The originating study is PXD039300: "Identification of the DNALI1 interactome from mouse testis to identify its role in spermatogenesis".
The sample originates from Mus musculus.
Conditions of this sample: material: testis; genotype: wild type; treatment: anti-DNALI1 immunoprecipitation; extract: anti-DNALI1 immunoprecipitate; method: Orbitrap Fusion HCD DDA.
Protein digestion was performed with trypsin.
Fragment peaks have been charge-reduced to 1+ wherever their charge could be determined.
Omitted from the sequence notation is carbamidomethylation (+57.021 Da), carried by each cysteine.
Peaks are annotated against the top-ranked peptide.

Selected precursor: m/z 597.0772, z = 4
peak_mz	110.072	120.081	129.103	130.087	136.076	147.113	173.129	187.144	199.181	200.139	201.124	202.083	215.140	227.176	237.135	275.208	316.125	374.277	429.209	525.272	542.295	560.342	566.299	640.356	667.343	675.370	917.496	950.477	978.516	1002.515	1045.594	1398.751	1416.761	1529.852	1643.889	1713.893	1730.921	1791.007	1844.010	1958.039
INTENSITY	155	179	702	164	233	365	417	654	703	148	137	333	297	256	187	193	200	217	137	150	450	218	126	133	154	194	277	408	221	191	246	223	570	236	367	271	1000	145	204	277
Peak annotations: 129.103 [y1-H2O], 130.087 [y1-NH3], 147.113 [y1], 173.129 [int. IS-CO], 199.181 [a2], 201.124 [int. IS], 202.083 [int. SN], 227.176 [b2], 275.208 [y2], 316.125 [int. SNN], 374.277 [y3], 429.209 [int. ISNN], 525.272 [b5-NH3], 542.295 [b5], 560.342 [y5], 675.370 [y6], 917.496 [y8], 1045.594 [y9], 1398.751 [y12-H2O], 1416.761 [y12], 1529.852 [y13], 1643.889 [y14], 1713.893 [y15-NH3], 1730.921 [y15], 1844.010 [y16], 1958.039 [y17]
Candidate: IISNNLSNIEELKEIDADVKK
ID confidence: very high
Modifications: none
Elemental formula: C103H177N27O37
Precursor error: -0.1 ppm
Matched intensity: 72%
Cleavages seen: 14 of 20
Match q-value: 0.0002
From protein: Pyruvate dehydrogenase E1 component subunit alpha, testis-specific form, mitochondrial (Pdha2, P35487)
Location: 325-345
Organism: Mus musculus
Measured neutral mass: 2384.280 Da